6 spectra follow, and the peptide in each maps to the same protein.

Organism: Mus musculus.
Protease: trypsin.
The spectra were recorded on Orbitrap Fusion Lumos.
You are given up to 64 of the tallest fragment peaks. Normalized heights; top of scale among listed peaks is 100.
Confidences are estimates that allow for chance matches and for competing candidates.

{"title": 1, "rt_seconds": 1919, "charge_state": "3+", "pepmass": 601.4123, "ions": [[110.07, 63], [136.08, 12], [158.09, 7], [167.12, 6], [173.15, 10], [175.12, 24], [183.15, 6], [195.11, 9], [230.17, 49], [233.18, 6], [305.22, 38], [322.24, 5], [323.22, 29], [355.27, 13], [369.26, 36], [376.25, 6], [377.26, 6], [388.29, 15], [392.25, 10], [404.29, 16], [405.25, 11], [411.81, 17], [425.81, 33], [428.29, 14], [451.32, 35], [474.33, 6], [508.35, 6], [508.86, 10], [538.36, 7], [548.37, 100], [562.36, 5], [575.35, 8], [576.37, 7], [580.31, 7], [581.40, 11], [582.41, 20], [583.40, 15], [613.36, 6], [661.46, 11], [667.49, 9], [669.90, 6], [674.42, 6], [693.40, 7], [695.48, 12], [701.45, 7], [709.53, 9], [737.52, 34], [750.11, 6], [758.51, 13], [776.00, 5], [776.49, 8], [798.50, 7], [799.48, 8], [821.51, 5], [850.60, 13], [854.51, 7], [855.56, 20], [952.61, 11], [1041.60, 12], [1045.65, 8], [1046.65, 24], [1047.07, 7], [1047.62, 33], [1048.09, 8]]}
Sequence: (+304.21)-K(+304.21)IPPPIPK(+304.21) (confidence 99%)
Ion assignments: 548.37 y2 | 305.22 cleaved tag | 369.26 b1(2+) | 451.32 y1 | 737.52 b1 | 425.81 b2(2+) | 855.56 y5 | 428.29 y5(2+) | 758.51 y4 | 850.60 b2 | 405.25 IPPP internal | 661.46 y3 | 709.53 a1 | 474.33 b3(2+)

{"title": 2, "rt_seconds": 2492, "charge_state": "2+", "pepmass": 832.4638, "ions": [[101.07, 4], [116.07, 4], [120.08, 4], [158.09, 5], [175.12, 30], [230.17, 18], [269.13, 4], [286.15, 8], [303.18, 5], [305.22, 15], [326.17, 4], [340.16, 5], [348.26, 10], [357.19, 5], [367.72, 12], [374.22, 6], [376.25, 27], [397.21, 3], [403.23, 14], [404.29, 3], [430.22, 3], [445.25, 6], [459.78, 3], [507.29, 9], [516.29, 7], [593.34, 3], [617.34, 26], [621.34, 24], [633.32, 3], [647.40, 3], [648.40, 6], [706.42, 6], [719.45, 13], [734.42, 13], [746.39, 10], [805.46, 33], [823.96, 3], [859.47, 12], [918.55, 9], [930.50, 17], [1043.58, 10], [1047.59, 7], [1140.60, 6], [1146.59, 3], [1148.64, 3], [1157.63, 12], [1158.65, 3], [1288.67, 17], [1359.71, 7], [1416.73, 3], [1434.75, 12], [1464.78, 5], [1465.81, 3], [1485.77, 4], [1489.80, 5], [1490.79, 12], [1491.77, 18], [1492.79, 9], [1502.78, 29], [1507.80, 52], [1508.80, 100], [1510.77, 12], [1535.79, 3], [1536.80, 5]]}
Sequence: (+304.21)-AMNLALETAAAQR (confidence 99%)
Ion assignments: 805.46 b5 | 175.12 y1 | 376.25 b1 | 617.34 y6 | 621.34 b3 | 930.50 y9 | 1288.67 y12 | 305.22 cleaved tag | 734.42 b4 | 1157.63 y11 | 859.47 y8 | 348.26 a1 | 1043.58 y10 | 746.39 y7 | 507.29 b2 | 918.55 b6 | 286.15 y2-17 | 1047.59 b7 | 516.29 y5 | 706.42 a4 | 374.22 y3 | 1140.60 y11-17 | 445.25 y4 | 1489.80 b12 | 158.09 y1-17 | 357.19 y3-17 | 303.18 y2 | 101.07 imm. Q | 1148.64 b8 | 593.34 a3 | 823.96 parent-17(2+) | 430.22 MNLA internal

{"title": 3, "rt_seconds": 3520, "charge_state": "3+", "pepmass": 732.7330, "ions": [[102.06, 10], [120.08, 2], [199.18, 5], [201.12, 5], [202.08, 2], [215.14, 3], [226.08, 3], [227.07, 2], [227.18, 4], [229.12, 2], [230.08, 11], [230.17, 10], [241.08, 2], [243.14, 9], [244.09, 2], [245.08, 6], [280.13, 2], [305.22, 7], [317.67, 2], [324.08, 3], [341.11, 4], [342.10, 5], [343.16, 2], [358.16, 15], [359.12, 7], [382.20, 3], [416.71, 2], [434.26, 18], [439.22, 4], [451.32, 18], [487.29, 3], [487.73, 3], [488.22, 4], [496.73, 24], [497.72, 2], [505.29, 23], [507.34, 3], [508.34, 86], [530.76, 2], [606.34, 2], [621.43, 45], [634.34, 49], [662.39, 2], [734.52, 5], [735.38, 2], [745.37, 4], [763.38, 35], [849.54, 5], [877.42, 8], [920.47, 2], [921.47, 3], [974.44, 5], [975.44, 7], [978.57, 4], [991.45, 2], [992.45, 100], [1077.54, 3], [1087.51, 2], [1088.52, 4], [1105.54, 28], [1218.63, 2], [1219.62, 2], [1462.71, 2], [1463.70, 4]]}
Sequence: (+304.21)-EAEENDLLEDILGK(+304.21) (confidence 90%)
Ion assignments: 992.45 b6 | 508.34 y2 | 634.34 b3 | 621.43 y3 | 763.38 b4 | 1105.54 b7 | 505.29 b2 | 434.26 b1 | 451.32 y1 | 358.16 LED internal | 230.08 ND internal | 102.06 imm. E | 243.14 LE internal | 877.42 b5 | 305.22 cleaved tag | 975.44 b6-17 | 359.12 END internal | 245.08 ED internal | 734.52 y4 | 201.12 DL-28 internal | 199.18 LL-28 internal | 849.54 y5 | 974.44 b6-18 | 978.57 y6 | 227.18 LL internal | 341.11 END-18 internal | 745.37 b4-18 | 1088.52 b7-17 | 226.08 EN-18 internal | 215.14 LE-28 internal | 487.29 b2-18 | 1077.54 a7 | 229.12 DL internal | 1219.62 b8 M+1 | 227.07 ED-18 internal | 1218.63 b8 | 606.34 a3 | 343.16 NDL internal | 1462.71 b10 | 202.08 ND-28 internal | 244.09 EN internal

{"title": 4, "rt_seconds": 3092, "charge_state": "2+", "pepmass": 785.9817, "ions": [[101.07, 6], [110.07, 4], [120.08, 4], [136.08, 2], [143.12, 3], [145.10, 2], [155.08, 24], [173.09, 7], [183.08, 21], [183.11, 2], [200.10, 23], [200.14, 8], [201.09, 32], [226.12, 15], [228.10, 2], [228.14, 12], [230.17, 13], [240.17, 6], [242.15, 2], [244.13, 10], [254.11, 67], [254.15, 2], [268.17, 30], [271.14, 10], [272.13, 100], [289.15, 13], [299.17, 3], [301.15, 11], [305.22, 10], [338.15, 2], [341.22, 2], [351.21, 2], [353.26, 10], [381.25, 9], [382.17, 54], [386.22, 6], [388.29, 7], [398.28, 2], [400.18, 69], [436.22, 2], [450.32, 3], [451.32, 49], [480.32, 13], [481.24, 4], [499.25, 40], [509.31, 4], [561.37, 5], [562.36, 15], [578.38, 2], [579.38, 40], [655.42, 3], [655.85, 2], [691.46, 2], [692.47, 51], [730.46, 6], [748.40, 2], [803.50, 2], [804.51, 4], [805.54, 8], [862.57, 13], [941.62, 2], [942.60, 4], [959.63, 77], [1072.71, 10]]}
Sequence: (+42.01)-GTAQVLPGILQK(+304.21) (confidence 99%)
Ion assignments: 272.13 b3 | 959.63 y6 | 400.18 b4 | 254.11 b3-18 | 382.17 b4-18 | 692.47 y3 | 451.32 y1 | 499.25 b5 | 579.38 y2 | 201.09 b2 | 268.17 LPG internal | 155.08 PG internal | 200.10 AQ internal | 183.08 b2-18 | 562.36 y2-17 | 862.57 y5 | 480.32 y6(2+) | 228.14 QV internal | 301.15 TAQ internal | 244.13 a3 | 1072.71 y7 | 305.22 cleaved tag | 381.25 LPGI internal | 200.14 QV-28 internal | 805.54 y4 | 173.09 a2 | 101.07 imm. Q | 561.37 y2-18 | 509.31 PGILQ internal | 942.60 y6-17 | 481.24 b5-18 | 299.17 AQV internal | 748.40 b8-18 | 242.15 LQ internal | 341.22 QVL internal

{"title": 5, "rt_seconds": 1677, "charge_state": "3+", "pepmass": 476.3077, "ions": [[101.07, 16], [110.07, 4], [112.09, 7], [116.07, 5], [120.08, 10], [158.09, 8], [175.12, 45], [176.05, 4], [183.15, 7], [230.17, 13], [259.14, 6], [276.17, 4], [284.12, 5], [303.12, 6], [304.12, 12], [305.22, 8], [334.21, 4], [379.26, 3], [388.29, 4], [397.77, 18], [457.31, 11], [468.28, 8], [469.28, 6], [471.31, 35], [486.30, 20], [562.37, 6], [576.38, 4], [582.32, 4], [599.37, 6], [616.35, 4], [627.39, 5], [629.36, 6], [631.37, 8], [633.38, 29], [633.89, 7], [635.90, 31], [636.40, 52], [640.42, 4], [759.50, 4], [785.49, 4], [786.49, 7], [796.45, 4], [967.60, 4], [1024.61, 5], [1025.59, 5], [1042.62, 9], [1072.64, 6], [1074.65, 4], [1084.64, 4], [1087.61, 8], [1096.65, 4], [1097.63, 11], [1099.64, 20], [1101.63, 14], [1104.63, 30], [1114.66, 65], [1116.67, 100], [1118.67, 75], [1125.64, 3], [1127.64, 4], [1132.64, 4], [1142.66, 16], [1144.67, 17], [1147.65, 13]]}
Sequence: (+304.21)-GK(+304.21)FPITR (confidence 99%)
Ion assignments: 175.12 y1 | 471.31 b3(2+) | 486.30 y4 | 397.77 b2(2+) | 120.08 imm. F | 158.09 y1-17 | 305.22 cleaved tag | 112.09 imm. R-17 | 259.14 y2-17 | 469.28 y4-17 | 616.35 y5-17 | 576.38 b5(2+) | 276.17 y2

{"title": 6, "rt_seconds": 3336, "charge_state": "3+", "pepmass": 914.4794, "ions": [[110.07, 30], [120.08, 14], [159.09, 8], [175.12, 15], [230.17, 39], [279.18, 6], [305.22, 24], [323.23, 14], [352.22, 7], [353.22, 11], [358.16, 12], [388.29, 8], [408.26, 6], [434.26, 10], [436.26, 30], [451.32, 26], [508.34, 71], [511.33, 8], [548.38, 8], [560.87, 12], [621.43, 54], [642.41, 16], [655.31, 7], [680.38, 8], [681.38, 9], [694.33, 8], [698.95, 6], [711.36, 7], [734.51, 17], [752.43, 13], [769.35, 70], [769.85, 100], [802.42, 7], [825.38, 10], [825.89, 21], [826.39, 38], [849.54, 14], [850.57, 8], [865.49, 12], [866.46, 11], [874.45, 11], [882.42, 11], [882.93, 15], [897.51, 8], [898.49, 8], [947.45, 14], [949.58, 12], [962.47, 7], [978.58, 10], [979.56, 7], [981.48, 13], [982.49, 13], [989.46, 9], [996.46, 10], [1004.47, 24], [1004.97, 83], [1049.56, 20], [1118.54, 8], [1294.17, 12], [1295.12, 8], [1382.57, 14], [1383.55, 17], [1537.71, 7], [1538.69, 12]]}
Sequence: (+304.21)-EMEREAEENDLLEDILGK(+304.21) (confidence 99%)
Ion assignments: 769.85 b10(2+) M+1 | 508.34 y2 | 769.35 b10(2+) | 621.43 y3 | 826.39 b11(2+) M+1 | 451.32 y1 | 305.22 cleaved tag | 1004.47 b14(2+) | 825.89 b11(2+) | 734.51 y4 | 882.93 b12(2+) M+1 | 849.54 y5 | 358.16 LED internal | 882.42 b12(2+) | 978.58 y6 | 434.26 b1 | 962.47 b5-17

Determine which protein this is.
Disks large-associated protein 2 (Dlgap2, Q8BJ42).

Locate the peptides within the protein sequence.
GTAQVLPGILQK (2-13), AMNLALETAAAQR (676-688), EMEREAEENDLLEDILGK (892-909), EAEENDLLEDILGK (896-909), KIPPPIPK (991-998), GKFPITR (1003-1009).

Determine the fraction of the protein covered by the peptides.
The peptides cover 58 of the 1059 residues, i.e. 5%.